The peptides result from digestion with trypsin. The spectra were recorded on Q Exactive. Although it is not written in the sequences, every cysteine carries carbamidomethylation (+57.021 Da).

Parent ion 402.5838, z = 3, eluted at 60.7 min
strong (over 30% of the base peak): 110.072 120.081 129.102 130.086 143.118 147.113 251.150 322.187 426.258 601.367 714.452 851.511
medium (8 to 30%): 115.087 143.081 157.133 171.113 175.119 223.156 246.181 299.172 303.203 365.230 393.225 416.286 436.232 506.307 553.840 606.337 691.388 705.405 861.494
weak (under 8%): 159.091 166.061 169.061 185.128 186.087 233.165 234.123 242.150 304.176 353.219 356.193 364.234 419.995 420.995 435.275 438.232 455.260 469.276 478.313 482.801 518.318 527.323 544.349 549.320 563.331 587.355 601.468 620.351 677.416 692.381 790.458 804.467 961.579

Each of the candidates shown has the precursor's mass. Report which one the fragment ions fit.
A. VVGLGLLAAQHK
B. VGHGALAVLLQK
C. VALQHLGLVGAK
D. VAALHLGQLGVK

Answer D: VAALHLGQLGVK.

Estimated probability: 99%
Assignments:
| m/z | ion |
|---|---|
| 110.072 | imm H |
| 115.087 | AA-CO internal |
| 129.102 | y1-H2O |
| 130.086 | y1-NH3 |
| 143.081 | AA internal |
| 143.118 | a2 |
| 147.113 | y1 |
| 157.133 | AL-CO internal |
| 171.113 | b2 |
| 185.128 | AL internal |
| 186.087 | GQ internal |
| 223.156 | LH-CO internal |
| 242.150 | b3 |
| 246.181 | y2 |
| 251.150 | LH internal |
| 299.172 | LGQ internal |
| 303.203 | y3 |
| 322.187 | ALH internal |
| 356.193 | GQLG internal |
| 364.234 | LHL internal |
| 393.225 | AALH internal |
| 416.286 | y4 |
| 426.258 | y8++ |
| 435.275 | ALHL internal |
| 436.232 | HLGQ internal |
| 482.801 | y9++ |
| 518.318 | y10++ |
| 527.323 | y5-NH3 |
| 544.349 | y5 |
| 553.840 | y11++ |
| 601.367 | y6 |
| 714.452 | y7 |
| 790.458 | b8 |
| 851.511 | y8 |